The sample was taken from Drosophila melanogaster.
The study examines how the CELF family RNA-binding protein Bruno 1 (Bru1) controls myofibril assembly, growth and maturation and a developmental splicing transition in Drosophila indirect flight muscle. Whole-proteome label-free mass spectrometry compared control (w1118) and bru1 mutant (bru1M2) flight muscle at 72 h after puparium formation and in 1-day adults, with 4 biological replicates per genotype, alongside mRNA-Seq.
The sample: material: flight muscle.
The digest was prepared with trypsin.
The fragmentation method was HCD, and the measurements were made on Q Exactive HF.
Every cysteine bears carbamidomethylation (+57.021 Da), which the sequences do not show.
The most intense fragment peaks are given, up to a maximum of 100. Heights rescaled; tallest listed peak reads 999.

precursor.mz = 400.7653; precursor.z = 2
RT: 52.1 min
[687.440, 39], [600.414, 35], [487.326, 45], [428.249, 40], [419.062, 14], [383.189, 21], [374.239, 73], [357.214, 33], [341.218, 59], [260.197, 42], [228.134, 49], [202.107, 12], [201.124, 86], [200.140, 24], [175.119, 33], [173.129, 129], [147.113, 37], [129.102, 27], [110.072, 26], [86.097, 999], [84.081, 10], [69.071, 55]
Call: ISLLNLK
Confidence in the match: 55%
Competing matches: ISILNLK (40%)
The sequence fits with Ile and with Leu.
Marked peaks (best match): y1 at 147.113; y2 at 260.197; y3 at 374.239; y4 at 487.326; y5 at 600.414; y6 at 687.440; b2 at 201.124; y1-H2O at 129.102; y3-NH3 at 357.214; a2 at 173.129; int. LN-CO at 200.140; int. LN at 228.134; int. LLN at 341.218; int. SLLN at 428.249; imm K-NH3 at 84.081; imm L/I at 86.097